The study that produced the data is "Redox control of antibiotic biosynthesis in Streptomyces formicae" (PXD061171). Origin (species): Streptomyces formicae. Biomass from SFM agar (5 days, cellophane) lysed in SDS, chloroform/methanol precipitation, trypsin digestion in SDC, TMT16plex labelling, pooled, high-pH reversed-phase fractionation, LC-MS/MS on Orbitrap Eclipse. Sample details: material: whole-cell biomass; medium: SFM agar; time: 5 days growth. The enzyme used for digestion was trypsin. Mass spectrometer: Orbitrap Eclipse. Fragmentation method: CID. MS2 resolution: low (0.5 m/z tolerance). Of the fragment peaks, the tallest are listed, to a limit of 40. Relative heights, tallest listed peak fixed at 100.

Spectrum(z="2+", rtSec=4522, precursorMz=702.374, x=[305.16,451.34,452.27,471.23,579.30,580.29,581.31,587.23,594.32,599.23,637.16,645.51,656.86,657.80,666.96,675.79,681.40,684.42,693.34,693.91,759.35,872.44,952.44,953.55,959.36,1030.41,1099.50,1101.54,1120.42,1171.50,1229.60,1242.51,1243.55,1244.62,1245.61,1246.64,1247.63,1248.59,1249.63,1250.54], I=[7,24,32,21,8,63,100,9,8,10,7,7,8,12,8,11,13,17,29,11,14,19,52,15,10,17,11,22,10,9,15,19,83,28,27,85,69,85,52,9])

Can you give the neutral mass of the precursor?
From (m/z − 1.00728) × 2 we get 1402.733 Da.

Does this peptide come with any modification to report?
Yes, the peptide bears a TMTpro tag on the N-terminus and carbamidomethylation on C3.

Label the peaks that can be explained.
y6	645.51
y8 +FC[+57.0215]	952.44
b1 +[+304.2071]-F	452.27
b2 +F	599.23
b3 +C[+57.0215]	759.35
b4 +I	872.44
b5 +S	959.36
b6 +A	1030.41
b7 +A	1101.54
b8 +Q	1229.60
b2-H2O	581.31
parent-H2O++	693.34
y8 M+1	953.55

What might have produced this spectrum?
[+304.2071]-FFC[+57.0215]ISAAQR
Certainty: high